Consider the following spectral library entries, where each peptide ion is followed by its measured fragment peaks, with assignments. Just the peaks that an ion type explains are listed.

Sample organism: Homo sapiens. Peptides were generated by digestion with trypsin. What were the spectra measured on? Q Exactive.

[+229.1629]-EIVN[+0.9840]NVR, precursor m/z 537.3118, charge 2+
1) 112.087 [128] [imm R-NH3]
2) 157.108 [41] [y1-H2O]
3) 158.092 [298] [y1-NH3]
4) 175.119 [825] [y1]
5) 186.123 [187] [int(NV-CO)]
6) 202.082 [65] [int(N[+0.9840]N-CO)]
7) 214.118 [72] [int(NV)]
8) 230.077 [117] [int(N[+0.9840]N)]
9) 230.170 [570] [tag ion]
10) 257.160 [114] [y2-NH3]
11) 274.187 [89] [y2]
12) 329.145 [84] [int(VN[+0.9840]N)]
13) 331.217 [244] [a1]
14) 359.212 [528] [b1]
15) 371.203 [193] [y3-NH3]
16) 388.229 [999] [y3]
17) 444.301 [177] [a2]
18) 472.296 [617] [b2]
19) 486.230 [133] [y4-NH3]
20) 503.256 [340] [y4]
21) 543.370 [56] [a3]
22) 571.364 [337] [b3]
23) 602.325 [54] [y5]
24) 686.390 [396] [b4]
25) 715.405 [78] [y6]
26) 772.441 [59] [a5]
27) 800.434 [230] [b5]
Reliability: secure, 99%

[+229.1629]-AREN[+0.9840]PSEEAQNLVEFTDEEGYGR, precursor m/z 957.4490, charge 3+
1) 120.080 [393] [imm F]
2) 136.075 [222] [imm Y]
3) 158.092 [158] [y1-NH3]
4) 175.118 [417] [y1]
5) 213.086 [140] [int(N[+0.9840]P)]
6) 230.170 [709] [tag ion]
7) 245.077 [202] [int(EN[+0.9840])]
8) 301.205 [116] [b1]
9) 351.192 [999] [b4++]
10) 452.223 [258] [y4]
11) 572.277 [381] [b8++]
12) 581.267 [136] [y5]
13) 671.826 [183] [b10++]
14) 684.351 [358] [b4-NH3]
15) 701.377 [777] [b4]
16) 710.309 [389] [y6]
17) 728.847 [518] [b11++]
18) 926.380 [178] [y8]
19) 1073.449 [215] [y9]
20) 1202.491 [368] [y10]
21) 1301.563 [194] [y11]
Reliability: probable, 95%

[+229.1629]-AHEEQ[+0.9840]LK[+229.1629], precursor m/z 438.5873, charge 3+
1) 110.071 [796] [imm H]
2) 219.636 [451] [b2++]
3) 230.170 [918] [tag ion]
4) 231.097 [91] [int(EE-CO)]
5) 241.081 [132] [int(EE-H2O)]
6) 249.097 [34] [int(HE-H2O)]
7) 259.092 [63] [int(EE)]
8) 267.108 [28] [int(HE)]
9) 273.212 [355] [a1]
10) 284.157 [288] [b3++]
11) 301.206 [873] [b1]
12) 339.674 [51] [b4-H2O++]
13) 348.678 [179] [b4++]
14) 359.245 [32] [y1-NH3]
15) 376.275 [999] [y1]
16) 410.270 [337] [a2]
17) 413.199 [26] [b5++]
18) 489.359 [401] [y2]
19) 539.313 [83] [a3]
20) 567.307 [189] [b3]
21) 600.391 [108] [y3-H2O]
22) 618.400 [176] [y3]
23) 668.355 [28] [a4]
24) 696.349 [101] [b4]
25) 729.430 [54] [y4-H2O]
26) 747.442 [69] [y4]
27) 797.396 [29] [a5]
28) 825.393 [32] [b5]
Reliability: secure, 99%